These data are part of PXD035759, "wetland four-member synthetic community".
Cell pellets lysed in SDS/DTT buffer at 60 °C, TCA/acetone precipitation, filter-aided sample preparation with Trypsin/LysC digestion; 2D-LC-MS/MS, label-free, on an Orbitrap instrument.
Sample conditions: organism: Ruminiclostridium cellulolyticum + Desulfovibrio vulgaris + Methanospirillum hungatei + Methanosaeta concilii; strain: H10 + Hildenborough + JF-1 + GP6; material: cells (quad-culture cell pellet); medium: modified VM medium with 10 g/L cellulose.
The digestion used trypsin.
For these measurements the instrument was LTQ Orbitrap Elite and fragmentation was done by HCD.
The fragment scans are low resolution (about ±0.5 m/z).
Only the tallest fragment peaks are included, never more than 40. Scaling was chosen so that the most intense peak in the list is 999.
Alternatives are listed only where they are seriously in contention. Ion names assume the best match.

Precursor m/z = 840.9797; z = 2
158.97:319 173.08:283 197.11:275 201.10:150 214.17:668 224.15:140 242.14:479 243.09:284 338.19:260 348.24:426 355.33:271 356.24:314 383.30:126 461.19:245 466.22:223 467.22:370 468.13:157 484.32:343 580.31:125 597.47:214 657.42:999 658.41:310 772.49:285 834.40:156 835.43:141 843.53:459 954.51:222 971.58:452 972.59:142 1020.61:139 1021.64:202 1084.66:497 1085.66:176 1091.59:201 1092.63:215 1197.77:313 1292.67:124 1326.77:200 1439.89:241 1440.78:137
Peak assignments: y3 +SNK (348.24), y4 +I (461.19), y6 +PV (657.42), y7 +D (772.49), y8 +A (843.53), y9 +Q (971.58), y10 +L (1084.66), y11 +L (1197.77), y12 +E (1326.77), y13 +L (1439.89), b2 +QI (242.14), b3 +L (355.33), b4 +E (484.32), b5 +L (597.47), y9-NH3 (954.51), b2-H2O (224.15), b3-NH3 (338.19), b4-H2O (466.22), b4-NH3 (467.22), b5-NH3 (580.31), a2 (214.17), b4-NH3 iso1 (468.13), y6 iso1 (658.41), y9 iso1 (972.59), y10 iso1 (1085.66), y13 iso1 (1440.78)
Top hit: QILELLQADPVISNK
Reliability: 0.99
Elemental formula: C75H129N19O24
Explained intensity: 74%
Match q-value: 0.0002
Measured neutral mass: 1679.945 Da
Stretches of unproven order: Q1-I2, P10-V11, S13-K15